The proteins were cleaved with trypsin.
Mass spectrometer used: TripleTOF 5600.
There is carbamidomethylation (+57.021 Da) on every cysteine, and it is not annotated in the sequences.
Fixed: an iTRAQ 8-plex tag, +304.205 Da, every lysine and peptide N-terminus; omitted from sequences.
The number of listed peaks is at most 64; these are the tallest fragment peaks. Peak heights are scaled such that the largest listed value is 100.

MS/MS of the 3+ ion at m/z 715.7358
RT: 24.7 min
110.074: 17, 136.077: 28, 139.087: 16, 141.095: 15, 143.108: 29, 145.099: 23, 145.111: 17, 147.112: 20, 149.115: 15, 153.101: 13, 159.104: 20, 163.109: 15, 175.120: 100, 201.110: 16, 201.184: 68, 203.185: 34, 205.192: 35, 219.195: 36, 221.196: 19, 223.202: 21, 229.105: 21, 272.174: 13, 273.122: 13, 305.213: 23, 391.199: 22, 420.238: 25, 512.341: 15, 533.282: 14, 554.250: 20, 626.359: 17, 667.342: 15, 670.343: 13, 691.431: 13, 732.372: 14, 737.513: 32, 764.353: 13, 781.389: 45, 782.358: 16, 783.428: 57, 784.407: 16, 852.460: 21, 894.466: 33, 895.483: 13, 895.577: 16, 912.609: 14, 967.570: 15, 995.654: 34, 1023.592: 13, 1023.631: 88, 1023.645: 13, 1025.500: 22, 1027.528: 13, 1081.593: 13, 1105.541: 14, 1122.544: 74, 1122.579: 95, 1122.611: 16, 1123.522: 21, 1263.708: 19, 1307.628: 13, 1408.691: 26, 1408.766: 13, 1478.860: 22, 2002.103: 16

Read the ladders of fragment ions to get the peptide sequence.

The precursor is at m/z 715.7358, its charge is 3+, and its neutral mass is 2144.186 Da.

y-ion series, C-terminus onward, starting at 19.018 (water plus a proton):
y1 175.120: +156.102 = R
y3 391.199: +216.079 = possibly D + T, or E + S
y4 554.250: +163.051 = Y
y5 667.342: +113.092 = L/I
y6 781.389: +114.047 = N
y7 894.466: +113.077 = L/I
y8 1025.500: +131.034 = M
y9 1122.544: +97.044 = P
y11 1307.628: +185.084 = possibly A + N, or G + Q
y12 1408.691: +101.063 = T
End of the y ladder to MH+: 736.50 = K(+304.21) with the terminal +304.21

b ions: N-terminus first, starting mass one proton (1.007):
b1 737.513: +736.506 = K(+304.21) with the terminal +304.21
b3 895.577: +158.064 = possibly A + S, or G + T
b4 1023.645: +128.068 = Q
b? 1478.860: +455.215 = residues left unassigned

Across the two ladders, b 895.577 to the complement of y 1307.628: 57.00 = G

From these steps alone: KTGQPMLNLY[216.079]R. Mass does not tell L from I, so L stands for either.

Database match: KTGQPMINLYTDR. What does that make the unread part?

The gap of 216.079 is TD, calculated 216.075.
The peptide's calculated mass is 2144.187 Da.

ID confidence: firm
Ions assigned: 136.077: immonium Y, 175.120: y1, 273.122: y2-NH3, 305.213: intact tag, 391.199: y3, 554.250: y4, 626.359: b6^2+, 667.342: y5, 732.372: int(PMINLY), 737.513: b1, 764.353: y6-NH3, 781.389: y6, 894.466: y7, 895.577: b3, 1023.645: b4, 1025.500: y8, 1105.541: y9-NH3, 1122.544: y9, 1307.628: y11, 1408.691: y12, 1478.860: b8